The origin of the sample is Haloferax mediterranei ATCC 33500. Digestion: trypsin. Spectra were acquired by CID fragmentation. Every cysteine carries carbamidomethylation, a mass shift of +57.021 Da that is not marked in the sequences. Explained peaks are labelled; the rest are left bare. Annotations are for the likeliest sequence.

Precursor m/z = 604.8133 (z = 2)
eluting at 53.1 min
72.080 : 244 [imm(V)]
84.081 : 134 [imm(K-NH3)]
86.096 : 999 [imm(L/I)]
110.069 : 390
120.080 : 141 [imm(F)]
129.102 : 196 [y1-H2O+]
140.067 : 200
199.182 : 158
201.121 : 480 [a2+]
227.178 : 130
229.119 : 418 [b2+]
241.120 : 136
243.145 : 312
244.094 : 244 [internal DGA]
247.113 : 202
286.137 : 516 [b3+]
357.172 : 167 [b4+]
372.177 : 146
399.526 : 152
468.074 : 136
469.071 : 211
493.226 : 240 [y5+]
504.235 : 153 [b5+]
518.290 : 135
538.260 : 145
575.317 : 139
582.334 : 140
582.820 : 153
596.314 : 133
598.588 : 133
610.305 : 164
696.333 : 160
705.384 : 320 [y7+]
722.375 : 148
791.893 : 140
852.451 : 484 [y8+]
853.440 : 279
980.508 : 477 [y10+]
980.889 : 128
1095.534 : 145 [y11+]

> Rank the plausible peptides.
LDGAFVISDSGK
Probability correct: 0.99

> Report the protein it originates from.
Diadenylate cyclase (dacZ, I3R5F0), residues 192 to 203.

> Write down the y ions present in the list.
y5, y7, y8, y10 and y11.

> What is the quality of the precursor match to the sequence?
Theoretical m/z = 604.8115, thus error = +3.0 ppm.

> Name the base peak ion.
The identity of the m/z 86.096 peak is imm(L/I): the immonium ion of leucine or isoleucine.